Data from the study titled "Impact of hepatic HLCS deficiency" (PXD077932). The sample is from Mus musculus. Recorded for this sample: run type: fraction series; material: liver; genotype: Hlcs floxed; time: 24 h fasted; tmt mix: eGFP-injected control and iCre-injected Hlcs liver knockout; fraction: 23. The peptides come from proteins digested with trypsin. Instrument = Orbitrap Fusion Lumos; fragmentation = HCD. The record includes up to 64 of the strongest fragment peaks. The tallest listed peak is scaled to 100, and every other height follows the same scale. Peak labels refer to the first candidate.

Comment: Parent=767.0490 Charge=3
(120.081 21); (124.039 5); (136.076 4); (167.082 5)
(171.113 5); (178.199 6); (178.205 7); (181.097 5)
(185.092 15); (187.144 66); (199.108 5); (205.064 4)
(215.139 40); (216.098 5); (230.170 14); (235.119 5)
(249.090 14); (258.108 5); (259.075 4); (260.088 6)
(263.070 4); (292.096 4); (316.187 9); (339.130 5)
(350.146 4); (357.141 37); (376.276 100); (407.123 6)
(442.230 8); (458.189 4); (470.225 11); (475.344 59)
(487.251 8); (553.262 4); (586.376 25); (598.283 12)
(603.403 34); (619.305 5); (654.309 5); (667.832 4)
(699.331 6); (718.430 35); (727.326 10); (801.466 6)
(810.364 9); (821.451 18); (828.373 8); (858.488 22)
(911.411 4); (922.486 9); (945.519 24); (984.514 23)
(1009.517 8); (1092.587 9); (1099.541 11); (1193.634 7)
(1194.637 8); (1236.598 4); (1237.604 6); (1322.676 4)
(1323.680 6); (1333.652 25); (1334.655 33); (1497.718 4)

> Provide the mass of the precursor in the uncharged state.
The m/z less the proton mass (1.00728), all multiplied by 3, is 2298.125 Da.

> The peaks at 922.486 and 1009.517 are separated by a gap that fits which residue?
The peaks are 87.031 apart, matching serine (S) with residue mass 87.032.

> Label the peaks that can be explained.
376.276 [y1 +K(tmt)], 475.344 [y2 +V], 603.403 [y3 +Q], 718.430 [y4 +D], 922.486 [y6 +GM(ox)], 1009.517 [y7 +S], 1099.541 [y18²⁺], 215.139 [b2 +TL], 316.187 [b3 +T], 586.376 [y3-NH3], 801.466 [y5-CH4SO], 858.488 [y6-CH4SO], 945.519 [y7-CH4SO], 1092.587 [y8-CH4SO], 1193.634 [y9-CH4SO], 1322.676 [y10-CH4SO], 1497.718 [y11-NH3], 654.309 [b7-H2O], 187.144 [a2], 167.082 [internal PS-H2O], 171.113 [internal TP-CO], 181.097 [internal TP-H2O], 185.092 [internal PS], 199.108 [internal TP], 205.064 [internal GM(ox)], 258.108 [internal QE], 260.088 [internal SGD], 263.070 [internal M(ox)D], 292.096 [internal SGM(ox)], 357.141 [internal PSGD], 407.123 [internal SGM(ox)D], 470.225 [internal PSGDL], 598.283 [internal PSGDLQ], 120.081 [imm. F], 230.170 [tag ion], 1194.637 [y9-CH4SO+i], 1323.680 [y10-CH4SO+i]

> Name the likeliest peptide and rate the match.
1) TLTPSGDLQETFSGM(ox)DQVK(tmt) (prob. 99%)

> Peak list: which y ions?
y1, y2, y3, y4, y6, y7 and y18.

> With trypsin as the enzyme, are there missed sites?
It has none.

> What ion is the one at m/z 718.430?
At m/z 718.430 the ion is y4, which denotes the last 4 residues (DQVK), charge 1+.

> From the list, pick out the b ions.
b2 and b3.